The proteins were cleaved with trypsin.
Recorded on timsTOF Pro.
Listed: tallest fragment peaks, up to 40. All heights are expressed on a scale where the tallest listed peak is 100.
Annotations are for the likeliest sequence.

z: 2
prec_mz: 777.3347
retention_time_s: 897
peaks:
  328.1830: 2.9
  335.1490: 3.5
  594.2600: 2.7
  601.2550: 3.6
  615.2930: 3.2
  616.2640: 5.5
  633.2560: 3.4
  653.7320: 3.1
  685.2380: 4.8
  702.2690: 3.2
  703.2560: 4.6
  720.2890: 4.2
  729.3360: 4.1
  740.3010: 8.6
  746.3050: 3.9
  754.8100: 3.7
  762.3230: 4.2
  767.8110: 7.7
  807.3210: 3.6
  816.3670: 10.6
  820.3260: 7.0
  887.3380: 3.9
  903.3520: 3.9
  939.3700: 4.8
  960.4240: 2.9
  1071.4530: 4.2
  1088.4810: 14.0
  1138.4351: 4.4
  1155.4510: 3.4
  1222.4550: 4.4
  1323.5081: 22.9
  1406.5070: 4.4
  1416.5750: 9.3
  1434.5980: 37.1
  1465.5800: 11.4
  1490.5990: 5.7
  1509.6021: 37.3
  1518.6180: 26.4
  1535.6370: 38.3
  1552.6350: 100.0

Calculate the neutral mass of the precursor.
A neutral mass of 1552.655 Da follows from (m/z − 1.00728) × 2.

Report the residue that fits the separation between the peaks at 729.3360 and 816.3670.
Here the gap is 87.0310, a match for serine (S) with its residue mass of 87.0320.

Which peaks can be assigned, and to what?
m/z 335.1490: y3
m/z 594.2600: y5
m/z 939.3700: y9
m/z 1155.4510: y11
m/z 328.1830: b3
m/z 615.2930: b6
m/z 729.3360: b7
m/z 816.3670: b8
m/z 960.4240: b10
m/z 1088.4810: b11
m/z 1434.5980: b14
m/z 633.2560: y6-H2O
m/z 720.2890: y7-H2O
m/z 807.3210: y8-H2O
m/z 1138.4351: y11-NH3
m/z 1323.5081: y13-H2O
m/z 1071.4530: b11-NH3
m/z 1416.5750: b14-H2O

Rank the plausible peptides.
IVDASENSSGQMNTT (99%)

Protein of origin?
Major facilitator superfamily (MFS) profile domain-containing protein (PDIGIT_LOCUS11142, A0A9W4UL78), residues 21 to 35.

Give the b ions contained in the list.
b3, b6, b7, b8, b10, b11 and b14.